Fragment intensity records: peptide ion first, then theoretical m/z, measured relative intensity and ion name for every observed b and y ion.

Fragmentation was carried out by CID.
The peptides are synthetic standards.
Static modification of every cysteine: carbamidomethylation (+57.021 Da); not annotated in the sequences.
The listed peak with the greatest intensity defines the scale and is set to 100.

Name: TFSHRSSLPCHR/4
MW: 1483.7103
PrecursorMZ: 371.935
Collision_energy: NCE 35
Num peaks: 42
156.593 1 y2++
158.074 1 y3+++
175.119 3 y1
190.425 1 y4+++
210.443 1 b5+++
228.120 1 y5+++
237.111 1 b4++
249.123 7 b2
257.131 1 y6+++
268.465 1 b7+++
285.134 13 y4++
286.141 1 y7+++
312.178 6 y2
315.161 1 b5++
336.155 2 b3
338.175 3 y8+++
338.510 3 b9+++
341.676 1 y5++
358.677 4 b6++
383.861 8 y9+++
385.192 1 y6++
391.854 1 b10+++
402.193 1 b7++
412.872 100 y10+++
428.708 6 y7++
437.540 2 b11+++
458.735 17 b8++
461.895 17 y11+++
472.209 3 y3
473.214 1 b4
506.759 3 y8++
507.262 3 b9++
569.261 8 y4
575.288 1 y9++
629.315 1 b5
682.345 1 y5
692.339 1 y11++
716.347 1 b6
769.377 1 y6
803.379 1 b7
856.409 1 y7
916.464 1 b8

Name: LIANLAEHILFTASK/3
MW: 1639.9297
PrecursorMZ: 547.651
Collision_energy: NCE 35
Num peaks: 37
203.618 1 y4++
227.175 4 b2
234.145 1 y2
277.153 1 y5++
298.213 1 b3
305.182 1 y3
333.695 1 y6++
390.237 1 y7++
406.230 1 y4
412.255 1 b4
431.743 1 b8++
458.766 1 y8++
488.285 1 b9++
523.287 1 y9++
525.340 1 b5
553.298 1 y5
558.806 2 y10++
596.377 1 b6
615.348 2 y11++
618.361 1 b11++
666.382 1 y6
668.885 1 b12++
672.370 5 y12++
704.403 1 b13++
707.888 100 y13++
725.419 1 b7
764.430 5 y14++
779.466 1 y7
862.478 1 b8
916.525 1 y8
975.562 1 b9
1045.568 1 y9
1088.646 1 b10
1116.605 1 y10
1229.689 1 y11
1235.715 1 b11
1407.799 1 b13

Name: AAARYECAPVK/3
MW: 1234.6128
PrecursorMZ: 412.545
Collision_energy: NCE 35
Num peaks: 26
143.081 4 b2
147.113 1 y1
172.121 1 y3++
185.614 1 b4++
207.639 1 y4++
214.119 1 b3
246.181 1 y2
267.145 1 b5++
287.655 1 y5++
331.666 2 b6++
343.234 2 y3
352.176 1 y6++
370.220 1 b4
447.200 1 b8++
495.727 1 b9++
511.758 4 y8++
533.283 1 b5
545.261 1 b10++
547.277 100 y9++
574.302 3 y5
582.795 19 y10++
662.326 1 b6
703.344 1 y6
822.356 1 b7
866.408 1 y7
893.393 1 b8

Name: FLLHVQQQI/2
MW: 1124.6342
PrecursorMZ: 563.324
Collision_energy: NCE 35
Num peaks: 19
256.155 1 b4++
260.160 4 y2
261.160 5 b2
374.244 3 b3
376.706 1 y6++
388.219 6 y3
433.248 5 y7++
433.748 5 b7++
497.777 100 b8++
511.303 7 b4
516.278 3 y4
610.371 4 b5
615.346 4 y5
738.430 15 b6
752.405 3 y6
865.489 6 y7
866.488 12 b7
978.573 1 y8
994.547 8 b8